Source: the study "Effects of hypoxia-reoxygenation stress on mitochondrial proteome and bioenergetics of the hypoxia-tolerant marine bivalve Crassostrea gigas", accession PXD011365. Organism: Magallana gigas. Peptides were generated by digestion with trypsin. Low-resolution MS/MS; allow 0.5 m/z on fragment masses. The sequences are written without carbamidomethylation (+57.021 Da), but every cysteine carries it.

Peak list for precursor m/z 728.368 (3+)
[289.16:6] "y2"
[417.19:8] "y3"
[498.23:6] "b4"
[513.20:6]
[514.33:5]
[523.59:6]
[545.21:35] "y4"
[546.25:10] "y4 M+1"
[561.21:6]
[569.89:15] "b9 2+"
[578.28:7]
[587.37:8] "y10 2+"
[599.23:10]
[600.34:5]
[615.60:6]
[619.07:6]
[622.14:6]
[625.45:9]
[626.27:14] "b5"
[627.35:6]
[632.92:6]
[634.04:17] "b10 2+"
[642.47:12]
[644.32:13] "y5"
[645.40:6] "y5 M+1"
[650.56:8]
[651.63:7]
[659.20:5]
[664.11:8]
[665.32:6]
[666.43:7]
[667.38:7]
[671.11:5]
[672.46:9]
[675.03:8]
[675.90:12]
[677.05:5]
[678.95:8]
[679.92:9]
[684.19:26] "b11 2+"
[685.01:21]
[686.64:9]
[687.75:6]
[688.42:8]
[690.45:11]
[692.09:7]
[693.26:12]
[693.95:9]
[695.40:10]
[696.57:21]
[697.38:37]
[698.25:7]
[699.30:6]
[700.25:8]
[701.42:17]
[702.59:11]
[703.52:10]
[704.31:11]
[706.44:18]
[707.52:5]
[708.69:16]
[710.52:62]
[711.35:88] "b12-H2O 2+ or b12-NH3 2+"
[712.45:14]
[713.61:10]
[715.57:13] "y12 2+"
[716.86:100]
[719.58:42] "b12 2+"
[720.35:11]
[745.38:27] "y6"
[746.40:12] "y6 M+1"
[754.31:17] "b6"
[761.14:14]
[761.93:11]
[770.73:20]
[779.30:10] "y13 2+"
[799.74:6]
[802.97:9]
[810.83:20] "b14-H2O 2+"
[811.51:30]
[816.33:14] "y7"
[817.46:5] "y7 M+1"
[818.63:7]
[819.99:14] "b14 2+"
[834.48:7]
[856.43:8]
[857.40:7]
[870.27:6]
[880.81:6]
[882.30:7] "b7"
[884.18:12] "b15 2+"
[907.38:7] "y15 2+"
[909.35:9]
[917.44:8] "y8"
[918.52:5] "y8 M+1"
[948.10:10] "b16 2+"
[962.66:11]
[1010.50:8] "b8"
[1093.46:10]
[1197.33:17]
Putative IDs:
1) LQQQQQQQQQTATVQQNR (confidence 99%)
Modified residues: none
Calculated monoisotopic mass: 2182.0839 Da
Explained intensity: 37%
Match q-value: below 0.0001
Neutral mass: 2182.082 Da